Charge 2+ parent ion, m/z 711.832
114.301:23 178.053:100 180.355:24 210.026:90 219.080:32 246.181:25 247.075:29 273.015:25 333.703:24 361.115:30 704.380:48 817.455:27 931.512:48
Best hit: DMNMNITLEDVK 0.99
Chemical formula: C58H99N15O22S2
Share of listed intensity explained: 46%
Backbone bonds with an ion: 6 of 11
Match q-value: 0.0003
Precursor neutral mass: 1421.649 Da
Stretches of unproven order: D1-M2, T7-D10, V11-K12
Matched peaks:
mz,ion
219.080,a2
246.181,y2
247.075,b2
361.115,b3
704.380,y6
817.455,y7
931.512,y8

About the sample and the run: The digestion used trypsin. The spectra come from Q Exactive, and fragmentation was by HCD.